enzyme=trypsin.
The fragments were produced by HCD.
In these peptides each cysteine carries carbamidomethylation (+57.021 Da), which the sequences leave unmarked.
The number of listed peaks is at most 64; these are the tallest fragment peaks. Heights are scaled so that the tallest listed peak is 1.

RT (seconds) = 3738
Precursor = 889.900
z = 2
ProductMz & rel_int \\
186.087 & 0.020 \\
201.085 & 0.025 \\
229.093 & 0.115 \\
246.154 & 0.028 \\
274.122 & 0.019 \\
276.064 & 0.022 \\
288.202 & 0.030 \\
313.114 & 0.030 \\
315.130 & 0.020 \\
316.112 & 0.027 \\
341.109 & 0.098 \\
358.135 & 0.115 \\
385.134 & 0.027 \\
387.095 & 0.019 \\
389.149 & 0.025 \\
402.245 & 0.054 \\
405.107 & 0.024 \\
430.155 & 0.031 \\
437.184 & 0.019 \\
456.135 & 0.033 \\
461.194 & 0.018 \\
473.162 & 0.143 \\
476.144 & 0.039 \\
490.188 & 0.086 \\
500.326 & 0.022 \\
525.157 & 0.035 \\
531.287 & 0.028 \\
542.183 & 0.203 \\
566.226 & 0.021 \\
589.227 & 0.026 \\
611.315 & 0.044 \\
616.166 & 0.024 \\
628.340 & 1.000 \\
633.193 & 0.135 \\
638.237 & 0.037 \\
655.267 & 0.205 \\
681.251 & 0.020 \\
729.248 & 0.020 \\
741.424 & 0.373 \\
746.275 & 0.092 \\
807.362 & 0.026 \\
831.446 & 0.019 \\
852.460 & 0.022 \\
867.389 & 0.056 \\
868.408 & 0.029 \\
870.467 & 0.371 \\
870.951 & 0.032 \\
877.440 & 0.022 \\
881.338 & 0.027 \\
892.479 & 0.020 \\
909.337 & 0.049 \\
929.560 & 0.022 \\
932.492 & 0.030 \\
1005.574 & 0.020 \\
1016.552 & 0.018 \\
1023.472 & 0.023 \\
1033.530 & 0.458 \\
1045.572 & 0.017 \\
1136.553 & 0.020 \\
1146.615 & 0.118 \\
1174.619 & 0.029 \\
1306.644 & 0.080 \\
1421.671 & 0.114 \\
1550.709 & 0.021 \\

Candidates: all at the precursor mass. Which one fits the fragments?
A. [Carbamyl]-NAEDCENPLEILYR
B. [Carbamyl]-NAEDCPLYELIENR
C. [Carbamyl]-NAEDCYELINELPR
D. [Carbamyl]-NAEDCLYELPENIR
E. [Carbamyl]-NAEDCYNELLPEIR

D
Totals of matched b and y ions: 8 for A, 9 for B, 10 for C, 17 for D and 9 for E.

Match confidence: 0.99
Fragment matches: 628.340 y5 | 1033.530 y8 | 741.424 y6 | 870.467 y7 | 473.162 b4 | 633.193 b5 | 1146.615 y9 | 358.135 b3 | 229.093 b2 | 1421.671 y11 | 341.109 b3-17 | 746.275 b6 | 1306.644 y10 | 402.245 y3 | 909.337 b7 | 611.315 y5-17 | 476.144 internal AEDC | 456.135 b4-17 | 288.202 y2 | 531.287 y4 | 316.112 internal AED | 389.149 internal DCL | 201.085 internal AE | 616.166 b5-17 | 405.107 internal EDC | 276.064 internal DC | 852.460 y7-18 | 566.226 internal CLYE | 1550.709 y12 | 729.248 b6-17 | 274.122 internal CL | 437.184 internal CLY | 387.095 internal EDC-18